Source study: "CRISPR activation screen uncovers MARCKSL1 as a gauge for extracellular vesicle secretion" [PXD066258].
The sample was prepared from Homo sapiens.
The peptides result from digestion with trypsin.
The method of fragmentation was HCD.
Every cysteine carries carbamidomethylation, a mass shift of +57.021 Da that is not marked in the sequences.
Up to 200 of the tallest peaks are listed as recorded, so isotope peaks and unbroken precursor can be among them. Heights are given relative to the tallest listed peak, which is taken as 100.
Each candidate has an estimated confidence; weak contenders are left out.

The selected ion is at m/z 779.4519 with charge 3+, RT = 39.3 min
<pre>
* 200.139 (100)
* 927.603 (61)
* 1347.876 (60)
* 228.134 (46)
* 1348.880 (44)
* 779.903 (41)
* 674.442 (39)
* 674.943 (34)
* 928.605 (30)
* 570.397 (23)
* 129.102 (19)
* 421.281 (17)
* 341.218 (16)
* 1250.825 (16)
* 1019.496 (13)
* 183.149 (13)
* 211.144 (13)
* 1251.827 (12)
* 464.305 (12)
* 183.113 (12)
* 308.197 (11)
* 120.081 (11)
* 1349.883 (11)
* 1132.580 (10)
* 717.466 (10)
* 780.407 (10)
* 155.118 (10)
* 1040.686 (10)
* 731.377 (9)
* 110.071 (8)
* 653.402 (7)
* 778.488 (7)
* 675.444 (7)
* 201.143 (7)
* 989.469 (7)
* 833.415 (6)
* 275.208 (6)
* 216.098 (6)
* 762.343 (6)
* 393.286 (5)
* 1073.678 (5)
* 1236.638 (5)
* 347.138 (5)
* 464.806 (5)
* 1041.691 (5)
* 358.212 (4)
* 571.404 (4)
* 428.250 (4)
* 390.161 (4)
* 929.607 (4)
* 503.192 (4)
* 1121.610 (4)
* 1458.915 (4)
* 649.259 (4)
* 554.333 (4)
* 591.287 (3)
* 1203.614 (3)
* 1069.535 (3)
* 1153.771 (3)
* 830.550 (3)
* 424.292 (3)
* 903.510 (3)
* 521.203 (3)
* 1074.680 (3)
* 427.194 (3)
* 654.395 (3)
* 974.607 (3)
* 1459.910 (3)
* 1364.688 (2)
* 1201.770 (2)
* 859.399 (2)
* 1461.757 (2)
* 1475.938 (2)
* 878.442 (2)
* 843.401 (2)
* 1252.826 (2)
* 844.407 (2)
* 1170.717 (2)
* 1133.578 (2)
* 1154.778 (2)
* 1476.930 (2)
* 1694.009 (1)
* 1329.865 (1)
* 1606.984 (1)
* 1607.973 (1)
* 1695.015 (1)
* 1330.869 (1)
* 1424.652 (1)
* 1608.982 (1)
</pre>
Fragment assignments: y2 = 275.21, y5 = 570.40, y6 = 717.47, y7 = 830.55, y8 = 927.60, y8²⁺ = 464.31, y9 = 1040.69, y10 = 1153.77, y11 = 1250.83, y12 = 1347.88, y12²⁺ = 674.44, y13 = 1475.94, y14 = 1606.98, y15 = 1694.01, b2 = 228.13, b3 = 341.22, b4 = 428.25, b9 = 989.47, y1-H2O = 129.10, y13-NH3 = 1458.92, b8-H2O = 843.40, a2 = 200.14, PI-CO internal = 183.15, PI internal = 211.14, SQ internal = 216.10, PPI internal = 308.20, QSM internal = 347.14, PLF internal = 358.21, SSQS internal = 390.16, PPII internal = 421.28, PVVK internal = 424.29, PLFPV internal = 554.33, PLFPVV internal = 653.40, imm. F = 120.08, a2 isotope = 201.14, y8²⁺ isotope = 464.81, y5 isotope = 571.40, y12²⁺ isotope = 674.94, y12²⁺ 2nd isotope = 675.44, b8-H2O isotope = 844.41, y8 isotope = 928.61, y8 2nd isotope = 929.61, y9 isotope = 1041.69, y10 isotope = 1154.78, y11 isotope = 1251.83, y11 2nd isotope = 1252.83, y12 isotope = 1348.88, y12 2nd isotope = 1349.88, y13-NH3 isotope = 1459.91, y13 isotope = 1476.93, y15 isotope = 1695.02
Best candidate: NILSSQSMQPPIIPLFPVVKK
Estimated confidence: 0.99
Error: +0.0 ppm | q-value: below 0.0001 | Protein: Rap guanine nucleotide exchange factor 6 (RAPGEF6, Q8TEU7) | Neutral mass: 2335.334 Da | Stretches of unproven order: N1-I2, S5-Q6, P17-V19